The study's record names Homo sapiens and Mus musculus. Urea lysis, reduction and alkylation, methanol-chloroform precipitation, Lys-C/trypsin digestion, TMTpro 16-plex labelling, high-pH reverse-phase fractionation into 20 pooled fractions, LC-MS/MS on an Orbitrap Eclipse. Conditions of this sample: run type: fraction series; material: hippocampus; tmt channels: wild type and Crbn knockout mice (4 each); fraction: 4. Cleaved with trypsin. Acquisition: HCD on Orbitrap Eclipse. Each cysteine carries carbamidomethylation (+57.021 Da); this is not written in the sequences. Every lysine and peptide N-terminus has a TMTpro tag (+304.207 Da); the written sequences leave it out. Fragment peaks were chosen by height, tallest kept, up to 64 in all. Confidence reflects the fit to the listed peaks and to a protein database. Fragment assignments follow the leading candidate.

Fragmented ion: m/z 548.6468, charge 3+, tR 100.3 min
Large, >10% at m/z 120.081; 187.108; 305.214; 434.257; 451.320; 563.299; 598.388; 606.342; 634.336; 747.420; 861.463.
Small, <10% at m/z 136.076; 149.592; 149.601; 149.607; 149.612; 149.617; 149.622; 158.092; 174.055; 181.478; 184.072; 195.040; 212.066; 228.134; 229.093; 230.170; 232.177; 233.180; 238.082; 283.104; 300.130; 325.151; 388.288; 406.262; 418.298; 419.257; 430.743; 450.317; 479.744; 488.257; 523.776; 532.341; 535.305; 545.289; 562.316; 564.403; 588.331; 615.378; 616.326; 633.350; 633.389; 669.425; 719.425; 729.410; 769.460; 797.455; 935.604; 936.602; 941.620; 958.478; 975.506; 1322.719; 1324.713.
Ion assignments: 451.320 y1, 598.388 y2, 669.425 y3, 434.257 b1, 563.299 b2, 634.336 b3, 747.420 b4, 861.463 b5, 975.506 b6, 545.289 b2-H2O, 616.326 b3-H2O, 729.410 b4-H2O, 958.478 b6-NH3, 406.262 a1, 535.305 a2, 606.342 a3, 719.425 a4, 228.134 int LN, 229.093 int NN, 300.130 int NNA, 120.081 imm(F), 305.214 whole tag
Proposed peptide: EEALNNAFK
Confidence: 99%
Mods: only the fixed ones
Formula: C61[13C]14H120N14[15N]4O22
Mass error: +0.6 ppm
Intensity explained: 73%
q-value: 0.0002
Residues whose order the peaks leave open: none